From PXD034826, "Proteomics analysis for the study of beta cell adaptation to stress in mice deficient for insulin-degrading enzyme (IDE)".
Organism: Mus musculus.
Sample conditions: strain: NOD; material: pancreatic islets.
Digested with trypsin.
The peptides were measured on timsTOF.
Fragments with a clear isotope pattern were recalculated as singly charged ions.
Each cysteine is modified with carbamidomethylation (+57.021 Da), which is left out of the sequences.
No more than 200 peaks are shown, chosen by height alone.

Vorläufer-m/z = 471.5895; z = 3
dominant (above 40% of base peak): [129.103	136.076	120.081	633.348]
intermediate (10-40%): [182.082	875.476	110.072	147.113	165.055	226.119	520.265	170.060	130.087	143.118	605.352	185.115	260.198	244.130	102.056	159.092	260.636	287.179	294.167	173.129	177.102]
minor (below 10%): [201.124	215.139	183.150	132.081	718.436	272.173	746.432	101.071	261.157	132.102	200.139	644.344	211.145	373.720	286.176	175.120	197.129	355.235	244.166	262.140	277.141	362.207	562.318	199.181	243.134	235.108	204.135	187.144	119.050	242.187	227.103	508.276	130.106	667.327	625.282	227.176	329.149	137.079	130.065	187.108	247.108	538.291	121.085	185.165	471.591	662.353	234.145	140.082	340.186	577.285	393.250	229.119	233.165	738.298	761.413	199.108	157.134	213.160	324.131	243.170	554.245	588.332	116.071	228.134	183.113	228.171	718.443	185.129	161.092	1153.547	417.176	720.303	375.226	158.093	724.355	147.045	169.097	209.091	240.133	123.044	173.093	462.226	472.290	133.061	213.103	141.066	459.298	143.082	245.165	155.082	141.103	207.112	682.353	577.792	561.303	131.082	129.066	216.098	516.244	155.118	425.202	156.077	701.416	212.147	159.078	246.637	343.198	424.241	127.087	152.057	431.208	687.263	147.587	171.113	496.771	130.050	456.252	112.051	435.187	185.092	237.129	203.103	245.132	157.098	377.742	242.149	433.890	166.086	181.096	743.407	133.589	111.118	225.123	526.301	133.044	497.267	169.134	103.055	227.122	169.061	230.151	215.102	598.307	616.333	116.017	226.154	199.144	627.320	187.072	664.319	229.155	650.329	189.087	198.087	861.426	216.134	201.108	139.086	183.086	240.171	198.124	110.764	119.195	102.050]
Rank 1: HRPELIEYDKL
Match probability: 99%
Modifications: none; Calculated mass: 1411.7460 Da; Matched intensity: 32%; From protein: Alpha-actinin-4 (Actn4, P57780); Observed mass: 1411.747 Da
Fragment annotation:
102.056: E immonium
110.072: H immonium
132.102: y1
136.076: Y immonium
137.079: Y immonium 13C
147.587: b2²⁺
187.108: b3-H2O²⁺
242.187: y2-H2O
243.170: y2-NH3
260.198: y2
260.636: b4²⁺
277.141: b2-NH3
294.167: b2
340.186: internal PEL
373.720: b6²⁺
375.226: y3
471.591: precursor³⁺
520.265: b4
538.291: y4
577.285: b9²⁺
605.352: a5
633.348: b5
667.327: y5
718.436: a6
746.432: b6
875.476: b7